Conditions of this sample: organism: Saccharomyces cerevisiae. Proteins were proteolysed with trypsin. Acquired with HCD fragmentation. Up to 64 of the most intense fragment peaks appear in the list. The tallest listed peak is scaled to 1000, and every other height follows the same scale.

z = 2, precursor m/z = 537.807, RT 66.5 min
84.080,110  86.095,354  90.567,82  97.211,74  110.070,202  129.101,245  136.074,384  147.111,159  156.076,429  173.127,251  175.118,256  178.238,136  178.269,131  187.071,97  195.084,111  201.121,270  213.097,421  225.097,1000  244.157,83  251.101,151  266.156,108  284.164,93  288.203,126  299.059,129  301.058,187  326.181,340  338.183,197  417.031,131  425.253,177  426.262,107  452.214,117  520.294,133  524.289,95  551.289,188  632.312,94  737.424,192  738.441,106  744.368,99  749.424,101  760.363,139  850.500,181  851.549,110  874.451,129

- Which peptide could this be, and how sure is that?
  SHINVVVIGH, 99%

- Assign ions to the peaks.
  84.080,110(?)  86.095,354(imm. L/I)  90.567,82(?)  97.211,74(?)  110.070,202(imm. H)  129.101,245(?)  136.074,384(?)  147.111,159(?)  156.076,429(y1)  173.127,251(?)  175.118,256(?)  178.238,136(?)  178.269,131(?)  187.071,97(?)  195.084,111(y2-H2O)  201.121,270(?)  213.097,421(y2)  225.097,1000(b2)  244.157,83(?)  251.101,151(?)  266.156,108(?)  284.164,93(?)  288.203,126(?)  299.059,129(?)  301.058,187(?)  326.181,340(y3)  338.183,197(b3)  417.031,131(?)  425.253,177(y4)  426.262,107(?)  452.214,117(?)  520.294,133(?)  524.289,95(?)  551.289,188(b5)  632.312,94(?)  737.424,192(y7)  738.441,106(?)  744.368,99(?)  749.424,101(b7)  760.363,139(?)  850.500,181(y8)  851.549,110(?)  874.451,129(?)